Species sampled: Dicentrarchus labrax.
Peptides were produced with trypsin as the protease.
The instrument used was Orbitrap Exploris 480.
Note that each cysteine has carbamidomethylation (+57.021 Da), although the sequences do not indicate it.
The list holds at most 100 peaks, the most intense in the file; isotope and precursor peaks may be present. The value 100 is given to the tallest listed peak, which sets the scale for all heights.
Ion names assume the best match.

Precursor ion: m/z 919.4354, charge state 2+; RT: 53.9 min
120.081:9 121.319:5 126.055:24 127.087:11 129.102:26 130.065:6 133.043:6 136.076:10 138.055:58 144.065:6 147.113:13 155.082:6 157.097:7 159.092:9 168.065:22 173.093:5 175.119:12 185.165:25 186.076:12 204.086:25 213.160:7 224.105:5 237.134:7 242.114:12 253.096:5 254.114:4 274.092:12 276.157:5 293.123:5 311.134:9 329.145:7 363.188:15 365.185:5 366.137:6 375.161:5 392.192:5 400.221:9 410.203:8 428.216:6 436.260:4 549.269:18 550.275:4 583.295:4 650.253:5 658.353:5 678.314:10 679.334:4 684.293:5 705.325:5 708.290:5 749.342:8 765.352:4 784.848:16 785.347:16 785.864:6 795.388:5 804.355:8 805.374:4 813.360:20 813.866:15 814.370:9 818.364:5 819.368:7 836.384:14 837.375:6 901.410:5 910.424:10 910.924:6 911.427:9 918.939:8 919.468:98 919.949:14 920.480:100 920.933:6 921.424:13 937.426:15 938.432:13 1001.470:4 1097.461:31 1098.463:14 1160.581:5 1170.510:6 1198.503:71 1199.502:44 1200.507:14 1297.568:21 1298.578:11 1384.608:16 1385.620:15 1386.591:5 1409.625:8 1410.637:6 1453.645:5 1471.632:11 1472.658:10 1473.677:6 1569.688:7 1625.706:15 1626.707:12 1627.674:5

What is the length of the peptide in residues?
The peptide is 17 residues long.

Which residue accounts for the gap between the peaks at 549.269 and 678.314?
The step is 129.045; glutamate (E) has residue mass 129.043 and matches it.

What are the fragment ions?
147.113 y1 +K, 276.157 y2 +E, 363.188 y3 +S, 549.269 y4 +W, 678.314 y5 +E, 749.342 y6 +A, 836.384 y7 +S, 937.426 y8 +T, 1097.461 y9 +C, 1198.503 y10 +T, 1297.568 y11 +V, 1384.608 y12 +S, 1471.632 y13 +S, 784.848 y14 2+ +P, 1625.706 y15 +G, 813.360 y15 2+, 213.160 b2 +LV, 1160.581 b12, 129.102 y1-H2O, 818.364 y7-H2O, 819.368 y7-NH3, 684.293 y12-NH3 2+, 1453.645 y13-H2O, 804.355 y15-H2O 2+, 436.260 b5-H2O, 185.165 a2, 910.424 p-H2O 2+, 127.087 GP-CO internal, 155.082 GP internal, 157.097 VG internal, 224.105 GPS-H2O internal, 242.114 GPS internal, 329.145 GPSS internal, 133.043 immonium C(cam), 159.092 immonium W, 550.275 y4 isotope, 785.347 y14 2+ isotope, 813.866 y15 2+ isotope, 814.370 y15 2+ 2nd isotope, 910.924 p-H2O 2+ isotope, 911.427 p-H2O 2+ 2nd isotope, 938.432 y8 isotope, 1098.463 y9 isotope, 1199.502 y10 isotope, 1200.507 y10 2nd isotope, 1298.578 y11 isotope, 1385.620 y12 isotope, 1626.707 y15 isotope

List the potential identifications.
LVGPSSVTCTSAEWSEK
Probability correct: 99%
Next best: n/a